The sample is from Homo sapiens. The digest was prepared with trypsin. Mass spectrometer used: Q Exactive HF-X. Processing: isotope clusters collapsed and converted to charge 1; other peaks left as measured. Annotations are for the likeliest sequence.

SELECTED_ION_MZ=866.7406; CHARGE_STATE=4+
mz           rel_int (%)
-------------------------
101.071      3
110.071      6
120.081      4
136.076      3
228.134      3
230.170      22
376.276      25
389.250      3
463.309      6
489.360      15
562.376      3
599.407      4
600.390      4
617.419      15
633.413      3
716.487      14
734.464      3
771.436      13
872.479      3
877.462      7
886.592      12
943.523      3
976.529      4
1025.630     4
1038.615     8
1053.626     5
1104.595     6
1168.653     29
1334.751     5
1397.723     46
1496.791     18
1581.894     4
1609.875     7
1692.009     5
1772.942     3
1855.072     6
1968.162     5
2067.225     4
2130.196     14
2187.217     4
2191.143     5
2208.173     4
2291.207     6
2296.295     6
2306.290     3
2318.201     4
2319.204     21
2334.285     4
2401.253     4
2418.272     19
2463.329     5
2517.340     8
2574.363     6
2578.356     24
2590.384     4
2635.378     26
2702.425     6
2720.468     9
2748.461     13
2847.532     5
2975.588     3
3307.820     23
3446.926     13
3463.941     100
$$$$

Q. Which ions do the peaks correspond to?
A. 376.276 -> y1, 489.360 -> y2, 617.419 -> y3, 716.487 -> y4, 886.592 -> y6, 1334.751 -> y10, 1692.009 -> y11, 1855.072 -> y12, 1968.162 -> y13, 2067.225 -> y14, 2296.295 -> y17, 1053.626 -> b7, 1168.653 -> b8, 1397.723 -> b11, 1496.791 -> b12, 1609.875 -> b13, 1772.942 -> b14, 2130.196 -> b15, 2187.217 -> b16, 2334.285 -> b17, 2463.329 -> b18, 2578.356 -> b19, 2635.378 -> b20, 2748.461 -> b21, 2847.532 -> b22, 2975.588 -> b23, 599.407 -> y3-H2O, 600.390 -> y3-NH3, 1025.630 -> a7, 2306.290 -> a17, 2720.468 -> a21, 3463.941 -> p, 228.134 -> internal-VQ, 101.071 -> imm Q, 120.081 -> imm F, 136.076 -> imm Y, 230.170 -> cleaved tag

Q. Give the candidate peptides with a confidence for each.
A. [TMT6plex]-IRPTVQEDGGDVIYK[TMT6plex]GFEDGIVQLK[TMT6plex] (almost certain)

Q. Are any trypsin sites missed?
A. 1, namely after K15.

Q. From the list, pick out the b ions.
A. b7, b8, b11, b12, b13, b14, b15, b16, b17, b18, b19, b20, b21, b22 and b23.